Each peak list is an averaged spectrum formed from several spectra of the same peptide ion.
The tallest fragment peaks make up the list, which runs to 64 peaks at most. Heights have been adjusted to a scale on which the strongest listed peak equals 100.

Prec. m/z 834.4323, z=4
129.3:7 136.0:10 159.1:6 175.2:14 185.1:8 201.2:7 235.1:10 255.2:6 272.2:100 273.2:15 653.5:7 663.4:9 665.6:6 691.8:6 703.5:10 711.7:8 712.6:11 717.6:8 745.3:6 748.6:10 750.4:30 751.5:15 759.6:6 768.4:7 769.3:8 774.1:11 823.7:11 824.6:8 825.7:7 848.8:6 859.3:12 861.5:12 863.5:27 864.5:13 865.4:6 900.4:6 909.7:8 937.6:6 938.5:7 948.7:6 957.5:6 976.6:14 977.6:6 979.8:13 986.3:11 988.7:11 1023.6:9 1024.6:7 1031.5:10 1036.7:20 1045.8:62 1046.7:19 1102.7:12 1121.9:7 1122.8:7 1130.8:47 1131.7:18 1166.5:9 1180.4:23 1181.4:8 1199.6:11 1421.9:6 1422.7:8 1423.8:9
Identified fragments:
175.2 y(1) +R
272.2 y(2) +P
663.4 y(5) +EFD
750.4 y(6) +S
863.5 y(7) +L
976.6 y(8) +I
759.6 y(14)²⁺
861.5 b(7)
1199.6 b(10) +PLQ
717.6 b(12)²⁺ +PH
774.1 b(13)²⁺ +L
823.7 b(14)²⁺ +V
859.3 b(15)²⁺ +A
909.7 b(16)²⁺ +T
988.7 b(18)²⁺ +GT
1045.8 b(19)²⁺ +N
1130.8 b(21)²⁺ +IG
255.2 y(2)-NH3
900.4 b(16)-H2O²⁺
979.8 b(18)-H2O²⁺
1036.7 b(19)-H2O²⁺
1180.4 b(22)²⁺ or y(22)-H2O²⁺
136.0 imm. Y
751.5 y(6) isotope
864.5 y(7) isotope
977.6 y(8) isotope
Assignment: VYC[Carbamidomethyl]MVAHPLQPHLVATGTNIGVILSEFDPR, probability 99%
Elemental formula: C150H236N40O42S2
Calculated monoisotopic mass: 3333.7002 Da
Order not fixed by the main ion series: V1-H7, P8-Q10, P11-H12, G17-T18, I20-G21, E26-D28

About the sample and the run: Sample from Zea mays. Frag. method: HCD. Expect fragment mass errors of up to 0.5 m/z.